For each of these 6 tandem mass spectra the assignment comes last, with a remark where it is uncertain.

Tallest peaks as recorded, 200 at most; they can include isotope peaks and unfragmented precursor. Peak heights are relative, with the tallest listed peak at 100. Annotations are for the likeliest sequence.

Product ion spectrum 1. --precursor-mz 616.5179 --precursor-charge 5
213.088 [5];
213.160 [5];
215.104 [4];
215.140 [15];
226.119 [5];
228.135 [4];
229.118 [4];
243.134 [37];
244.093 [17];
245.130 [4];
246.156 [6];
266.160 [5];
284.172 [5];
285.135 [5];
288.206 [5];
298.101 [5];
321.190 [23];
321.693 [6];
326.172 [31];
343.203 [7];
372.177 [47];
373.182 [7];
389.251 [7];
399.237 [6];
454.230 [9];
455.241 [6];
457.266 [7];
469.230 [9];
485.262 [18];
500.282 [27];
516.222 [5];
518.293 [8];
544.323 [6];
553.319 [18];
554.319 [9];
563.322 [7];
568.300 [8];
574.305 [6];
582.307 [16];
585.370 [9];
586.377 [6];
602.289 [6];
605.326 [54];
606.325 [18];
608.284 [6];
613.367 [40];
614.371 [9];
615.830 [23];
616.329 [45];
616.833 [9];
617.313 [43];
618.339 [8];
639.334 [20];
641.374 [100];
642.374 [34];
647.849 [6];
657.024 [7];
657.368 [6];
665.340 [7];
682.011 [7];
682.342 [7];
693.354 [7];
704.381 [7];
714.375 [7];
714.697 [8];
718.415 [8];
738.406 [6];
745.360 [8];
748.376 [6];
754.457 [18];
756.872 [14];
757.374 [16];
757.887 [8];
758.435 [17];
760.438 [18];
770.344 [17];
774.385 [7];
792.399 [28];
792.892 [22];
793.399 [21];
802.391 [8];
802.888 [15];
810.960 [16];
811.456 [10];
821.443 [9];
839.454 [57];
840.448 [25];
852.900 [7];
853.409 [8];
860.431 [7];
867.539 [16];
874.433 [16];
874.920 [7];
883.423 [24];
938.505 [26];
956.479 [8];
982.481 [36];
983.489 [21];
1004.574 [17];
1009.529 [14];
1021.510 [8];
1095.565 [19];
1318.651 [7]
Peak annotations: 284.17 y(2) +HK; 568.30 y(4) +HF; 639.33 y(5) +A; 738.41 y(6) +V; 839.45 y(7) +T; 1021.51 y(17)^2; 243.13 b(2) +IE; 372.18 b(3) +E; 485.26 b(4) +I; 266.16 y(2)-H2O; 821.44 y(7)-H2O; 215.14 a(2); 457.27 a(4); 326.17 internal PLD; 454.23 internal PLDQ; 455.24 internal VAHF; 469.23 internal EEIP; 373.18 b(3) M+1
Candidate peptides: {"IEEIPLDQVDIDKENEM[Oxidation]LVTVAHFHK": "90%"}
Calculated monoisotopic mass: 3077.5380 Da
Precursor neutral mass: 3077.553 Da

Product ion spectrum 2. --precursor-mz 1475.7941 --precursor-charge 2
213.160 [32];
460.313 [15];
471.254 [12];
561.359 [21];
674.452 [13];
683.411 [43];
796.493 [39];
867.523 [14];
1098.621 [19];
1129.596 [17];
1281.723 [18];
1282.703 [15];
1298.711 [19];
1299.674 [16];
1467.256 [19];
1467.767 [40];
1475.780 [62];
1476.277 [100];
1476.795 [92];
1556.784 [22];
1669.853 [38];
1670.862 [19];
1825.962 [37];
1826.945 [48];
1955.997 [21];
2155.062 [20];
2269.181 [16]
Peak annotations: 460.31 y(4); 561.36 y(5) +T; 674.45 y(6) +I; 1098.62 y(9) +FYN; 1298.71 y(11) +AE; 1556.78 y(13) +EE; 1669.85 y(14) +L; 1825.96 y(16) +GV; 2155.06 y(19) +AEE; 213.16 b(2) +LV; 683.41 b(6); 796.49 b(7) +L; 867.52 b(8) +A; 1281.72 b(12); 1467.26 prec-NH3^2; 1475.78 prec^2; 471.25 internal INKD; 1467.77 prec-NH3^2 M+1; 1476.28 prec^2 M+1; 1670.86 y(14) M+1
Candidate peptides: {"LVINKDLAEEGVLEEAEFYNITSLIK": "90%"}
Calculated monoisotopic mass: 2949.5587 Da
Precursor neutral mass: 2949.574 Da

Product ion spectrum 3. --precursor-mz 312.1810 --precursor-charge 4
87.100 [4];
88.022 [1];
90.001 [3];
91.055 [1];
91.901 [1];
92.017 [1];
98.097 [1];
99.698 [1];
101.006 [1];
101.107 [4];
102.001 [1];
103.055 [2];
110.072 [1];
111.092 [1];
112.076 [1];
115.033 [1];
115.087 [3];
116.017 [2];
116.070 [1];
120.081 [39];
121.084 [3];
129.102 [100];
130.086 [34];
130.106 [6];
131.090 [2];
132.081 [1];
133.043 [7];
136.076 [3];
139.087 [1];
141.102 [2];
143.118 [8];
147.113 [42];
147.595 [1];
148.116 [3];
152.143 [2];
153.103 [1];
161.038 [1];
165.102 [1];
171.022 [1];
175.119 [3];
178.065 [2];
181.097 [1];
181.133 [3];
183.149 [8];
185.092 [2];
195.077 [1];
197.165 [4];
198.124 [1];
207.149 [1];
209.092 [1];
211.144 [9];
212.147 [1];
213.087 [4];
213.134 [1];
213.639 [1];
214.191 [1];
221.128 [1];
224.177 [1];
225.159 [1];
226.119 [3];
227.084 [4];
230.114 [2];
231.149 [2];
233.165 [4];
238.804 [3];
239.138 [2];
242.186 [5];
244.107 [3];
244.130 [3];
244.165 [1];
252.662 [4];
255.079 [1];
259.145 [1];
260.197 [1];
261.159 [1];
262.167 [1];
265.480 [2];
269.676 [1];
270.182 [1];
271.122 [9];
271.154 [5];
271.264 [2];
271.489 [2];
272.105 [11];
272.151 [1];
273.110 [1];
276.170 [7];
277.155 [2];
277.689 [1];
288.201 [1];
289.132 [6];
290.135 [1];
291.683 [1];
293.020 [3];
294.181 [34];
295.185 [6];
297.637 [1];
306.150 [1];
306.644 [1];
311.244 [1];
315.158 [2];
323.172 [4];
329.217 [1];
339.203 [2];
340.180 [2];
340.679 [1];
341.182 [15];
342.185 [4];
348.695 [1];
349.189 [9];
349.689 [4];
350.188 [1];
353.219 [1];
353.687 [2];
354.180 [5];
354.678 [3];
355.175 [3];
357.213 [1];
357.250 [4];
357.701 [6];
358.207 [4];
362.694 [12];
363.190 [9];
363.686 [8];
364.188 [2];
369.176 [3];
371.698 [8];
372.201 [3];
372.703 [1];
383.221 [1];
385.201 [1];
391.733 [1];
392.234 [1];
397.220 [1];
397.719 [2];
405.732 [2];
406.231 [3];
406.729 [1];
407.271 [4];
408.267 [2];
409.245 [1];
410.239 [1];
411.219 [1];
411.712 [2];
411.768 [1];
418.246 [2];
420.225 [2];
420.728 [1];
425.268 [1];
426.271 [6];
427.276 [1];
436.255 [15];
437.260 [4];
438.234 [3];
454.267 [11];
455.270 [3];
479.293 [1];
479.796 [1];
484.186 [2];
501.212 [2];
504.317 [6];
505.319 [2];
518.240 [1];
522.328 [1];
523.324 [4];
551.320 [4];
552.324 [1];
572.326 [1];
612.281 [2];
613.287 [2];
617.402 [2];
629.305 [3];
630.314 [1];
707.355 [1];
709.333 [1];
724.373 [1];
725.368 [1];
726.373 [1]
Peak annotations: 147.11 y(1) +K; 294.18 y(2) +F; 147.60 y(2)^2; 504.32 y(4) +PL; 252.66 y(4)^2; 617.40 y(5) +L; 479.29 y(8)^2 +PDK; 289.13 b(2) +C[Carbamidomethyl]K; 501.21 b(4) +PD; 629.31 b(5) +K; 315.16 b(5)^2; 371.70 b(6)^2 +L; 420.23 b(7)^2 +P; 129.10 y(1)-H2O; 130.09 y(1)-NH3; 276.17 y(2)-H2O; 277.16 y(2)-NH3; 271.12 b(2)-H2O; 272.11 b(2)-NH3; 484.19 b(4)-NH3; 612.28 b(5)-NH3; 306.15 b(5)-H2O^2; 306.64 b(5)-NH3^2; 724.37 b(6)-H2O; 725.37 b(6)-NH3; 362.69 b(6)-H2O^2; 363.19 b(6)-NH3^2; 411.22 b(7)-H2O^2; 411.71 b(7)-NH3^2; 133.04 a(1); 183.15 internal LP-CO; 185.09 internal PD-CO; 211.14 internal LP; 213.09 internal PD; 214.19 internal KL-CO; 233.17 internal LF-CO; 242.19 internal KL; 244.13 internal DK; 261.16 internal LF; 341.18 internal KPD; 357.21 internal DKL; 454.27 internal PDKL; 551.32 internal PDKLP; 101.11 imm K; 120.08 imm F; 121.08 imm F M+1; 130.11 y(1)-H2O M+1; 131.09 y(1)-NH3 M+1; 148.12 y(1) M+1; 212.15 internal LP M+1; 273.11 b(2)-NH3 M+1; 290.14 b(2) M+1; 295.19 y(2) M+1; 342.19 internal KPD M+1; 372.20 b(6)^2 M+1; 372.70 b(6)^2 M+2; 420.73 b(7)^2 M+1; 455.27 internal PDKL M+1; 479.80 y(8)^2 M+1; 505.32 y(4) M+1; 552.32 internal PDKLP M+1; 613.29 b(5)-NH3 M+1; 630.31 b(5) M+1; 726.37 b(6)-NH3 M+1
Candidate peptides: {"C[Carbamidomethyl]KPDKLPLFK": "99%"}
Calculated monoisotopic mass: 1244.6951 Da
Precursor neutral mass: 1244.695 Da

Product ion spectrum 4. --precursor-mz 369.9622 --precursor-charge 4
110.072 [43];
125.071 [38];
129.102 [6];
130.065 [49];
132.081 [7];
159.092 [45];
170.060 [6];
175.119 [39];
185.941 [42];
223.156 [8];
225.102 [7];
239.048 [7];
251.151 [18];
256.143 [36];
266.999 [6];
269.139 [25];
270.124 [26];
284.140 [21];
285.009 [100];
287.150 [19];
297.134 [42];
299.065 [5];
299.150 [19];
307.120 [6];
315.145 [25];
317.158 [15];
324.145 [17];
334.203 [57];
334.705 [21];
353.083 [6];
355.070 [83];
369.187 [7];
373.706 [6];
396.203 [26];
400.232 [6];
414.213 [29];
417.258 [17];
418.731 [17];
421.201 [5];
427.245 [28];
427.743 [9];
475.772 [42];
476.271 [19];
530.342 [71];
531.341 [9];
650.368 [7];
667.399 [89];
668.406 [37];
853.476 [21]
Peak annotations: 175.12 y(1) +R; 417.26 y(3) +NK; 530.34 y(4) +L; 667.40 y(5) +H; 334.20 y(5)^2; 853.48 y(6) +W; 427.25 y(6)^2; 475.77 y(7)^2 +P; 315.15 b(2) +QW; 414.21 b(3) +V; 400.23 y(3)-NH3; 650.37 y(5)-NH3; 418.73 y(6)-NH3^2; 297.13 b(2)-H2O; 396.20 b(3)-H2O; 287.15 a(2); 223.16 internal HL-CO; 251.15 internal HL; 256.14 internal PW-CO; 284.14 internal PW; 324.15 internal WH; 421.20 internal PWH; 110.07 imm H; 159.09 imm W; 334.71 y(5)^2 M+1; 427.74 y(6)^2 M+1; 476.27 y(7)^2 M+1; 531.34 y(4) M+1; 668.41 y(5) M+1
Candidate peptides: {"QWVIPWHLNKR": "99%"}
Calculated monoisotopic mass: 1475.8150 Da
Precursor neutral mass: 1475.820 Da

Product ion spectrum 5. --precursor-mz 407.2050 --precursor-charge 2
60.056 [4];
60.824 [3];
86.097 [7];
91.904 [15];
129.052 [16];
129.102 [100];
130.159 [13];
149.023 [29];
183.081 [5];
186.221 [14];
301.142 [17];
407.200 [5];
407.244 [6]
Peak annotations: 86.10 imm L/I
Candidate peptides: {"KAHC[Carbamidomethyl]NAL": "60%", "something else": "40%"}
Precursor neutral mass: 812.395 Da

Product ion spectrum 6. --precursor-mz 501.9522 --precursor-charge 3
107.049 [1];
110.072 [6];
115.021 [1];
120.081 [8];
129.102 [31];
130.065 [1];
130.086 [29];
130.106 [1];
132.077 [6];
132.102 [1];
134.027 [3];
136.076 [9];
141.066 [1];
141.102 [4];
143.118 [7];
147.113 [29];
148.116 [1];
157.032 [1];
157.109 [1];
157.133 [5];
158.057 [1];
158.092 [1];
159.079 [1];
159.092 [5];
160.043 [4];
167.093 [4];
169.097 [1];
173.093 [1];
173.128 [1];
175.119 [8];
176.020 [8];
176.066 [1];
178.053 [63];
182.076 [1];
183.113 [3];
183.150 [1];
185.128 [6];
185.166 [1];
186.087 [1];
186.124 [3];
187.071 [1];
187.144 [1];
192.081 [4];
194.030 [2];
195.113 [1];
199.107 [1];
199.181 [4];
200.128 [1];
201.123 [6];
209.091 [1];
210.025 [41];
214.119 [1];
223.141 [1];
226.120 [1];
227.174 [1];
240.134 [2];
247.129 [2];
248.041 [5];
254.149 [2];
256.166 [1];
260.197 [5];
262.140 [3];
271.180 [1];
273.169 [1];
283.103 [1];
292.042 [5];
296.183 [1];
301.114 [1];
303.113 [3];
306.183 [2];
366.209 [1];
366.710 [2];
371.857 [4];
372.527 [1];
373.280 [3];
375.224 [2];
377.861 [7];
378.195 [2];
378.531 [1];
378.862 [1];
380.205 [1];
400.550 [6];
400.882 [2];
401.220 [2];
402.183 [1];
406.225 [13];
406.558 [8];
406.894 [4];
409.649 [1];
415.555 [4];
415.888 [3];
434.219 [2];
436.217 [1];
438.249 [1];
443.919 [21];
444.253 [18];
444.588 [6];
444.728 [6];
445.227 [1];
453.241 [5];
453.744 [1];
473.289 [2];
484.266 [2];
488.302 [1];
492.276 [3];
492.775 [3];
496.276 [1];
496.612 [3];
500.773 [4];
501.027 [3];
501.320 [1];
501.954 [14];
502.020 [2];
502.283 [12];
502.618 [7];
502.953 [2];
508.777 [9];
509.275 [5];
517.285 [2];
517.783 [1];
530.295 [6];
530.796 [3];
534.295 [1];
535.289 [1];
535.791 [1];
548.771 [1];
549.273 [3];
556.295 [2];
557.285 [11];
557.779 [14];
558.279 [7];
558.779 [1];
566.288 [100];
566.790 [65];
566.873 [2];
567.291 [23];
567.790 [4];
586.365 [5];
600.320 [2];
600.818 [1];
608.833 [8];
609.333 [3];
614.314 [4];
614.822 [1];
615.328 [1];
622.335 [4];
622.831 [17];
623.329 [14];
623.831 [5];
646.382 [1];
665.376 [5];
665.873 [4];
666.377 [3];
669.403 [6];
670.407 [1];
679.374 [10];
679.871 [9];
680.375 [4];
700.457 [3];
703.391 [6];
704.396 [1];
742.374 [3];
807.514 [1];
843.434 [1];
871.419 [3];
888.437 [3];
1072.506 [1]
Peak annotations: 147.11 y(1) +K; 260.20 y(2) +I; 373.28 y(3) +I; 187.14 y(3)^2; 157.11 b(2)^2 +RR; 380.21 b(5)^2 +PYW; 444.73 b(6)^2 +E; 508.78 b(7)^2 +K; 566.29 b(8)^2 +D; 622.83 b(9)^2 +I; 679.37 b(10)^2 +I; 129.10 y(1)-H2O; 130.09 y(1)-NH3; 665.38 y(10)-H2O^2; 296.18 b(2)-NH3; 556.30 b(4)-NH3; 742.37 b(5)-NH3; 871.42 b(6)-NH3; 436.22 b(6)-NH3^2; 557.29 b(8)-H2O^2; 557.78 b(8)-NH3^2; 614.31 b(9)-NH3^2; 496.28 prec-NH3^3; 501.95 prec^3; 199.18 internal II-CO; 227.17 internal II; 136.08 imm Y; 159.09 imm W; 130.11 y(1)-H2O M+1; 148.12 y(1) M+1; 445.23 b(6)^2 M+1; 509.28 b(7)^2 M+1; 558.28 b(8)-NH3^2 M+1; 558.78 b(8)-NH3^2 M+2; 566.79 b(8)^2 M+1; 567.29 b(8)^2 M+2; 567.79 b(8)^2 M+3; 623.33 b(9)^2 M+1; 623.83 b(9)^2 M+2; 665.87 y(10)-H2O^2 M+1; 666.38 y(10)-H2O^2 M+2; 679.87 b(10)^2 M+1; 680.38 b(10)^2 M+2
Candidate peptides: {"RRPYWEKDIIK": "99%"}
Calculated monoisotopic mass: 1502.8358 Da
Precursor neutral mass: 1502.835 Da

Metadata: Taxonomy: Homo sapiens. The sample: strain: HEK293T; material: cells; treatment: paclitaxel (mitotic arrest); time: mitosis; medium: DMEM with 10% fetal bovine serum; extract: anti-FLAG immunoprecipitation, in-gel digest. The protease here was trypsin. MS instrument: Q Exactive HF | fragmentation: HCD.